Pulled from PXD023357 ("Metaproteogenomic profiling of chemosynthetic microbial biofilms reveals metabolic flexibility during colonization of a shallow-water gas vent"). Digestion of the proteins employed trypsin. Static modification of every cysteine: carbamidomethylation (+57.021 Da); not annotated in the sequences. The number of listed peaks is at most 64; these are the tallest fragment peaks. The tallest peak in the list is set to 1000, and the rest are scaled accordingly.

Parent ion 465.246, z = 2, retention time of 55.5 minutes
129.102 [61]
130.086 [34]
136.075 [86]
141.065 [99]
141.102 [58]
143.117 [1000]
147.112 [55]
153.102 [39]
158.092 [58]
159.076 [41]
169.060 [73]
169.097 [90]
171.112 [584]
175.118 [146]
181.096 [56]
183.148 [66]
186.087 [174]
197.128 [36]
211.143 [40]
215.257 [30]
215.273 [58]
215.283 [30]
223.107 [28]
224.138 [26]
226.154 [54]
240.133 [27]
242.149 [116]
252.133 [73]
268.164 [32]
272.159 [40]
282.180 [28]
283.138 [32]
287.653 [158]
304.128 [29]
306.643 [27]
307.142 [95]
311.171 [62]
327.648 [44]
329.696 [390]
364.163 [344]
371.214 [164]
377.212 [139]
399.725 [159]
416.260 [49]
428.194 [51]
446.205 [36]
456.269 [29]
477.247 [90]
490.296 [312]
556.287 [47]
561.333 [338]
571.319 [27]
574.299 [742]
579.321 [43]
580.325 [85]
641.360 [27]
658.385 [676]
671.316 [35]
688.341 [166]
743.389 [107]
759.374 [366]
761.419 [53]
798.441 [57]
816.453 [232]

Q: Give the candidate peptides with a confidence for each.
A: GIANPIGCK - secure

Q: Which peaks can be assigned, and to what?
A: {"y1": 147.112, "y2": 307.142, "y3": 364.163, "y4": 477.247, "y5": 574.299, "y5(2+)": 287.653, "y6": 688.341, "y7": 759.374, "b2": 171.112, "b3": 242.149, "y1-H2O": 129.102, "y1-NH3": 130.086, "y6-NH3": 671.316, "b2-H2O": 153.102, "b3-H2O": 224.138, "a2": 143.117, "int AN-CO": 158.092, "int PI-CO": 183.148, "int AN": 186.087, "int PI": 211.143, "int PIG": 268.164, "int ANP": 283.138, "int PIGC": 428.194}

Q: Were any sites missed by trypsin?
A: There are none.

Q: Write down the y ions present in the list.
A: y1, y2, y3, y4, y5, y6 and y7.

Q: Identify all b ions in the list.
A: b2 and b3.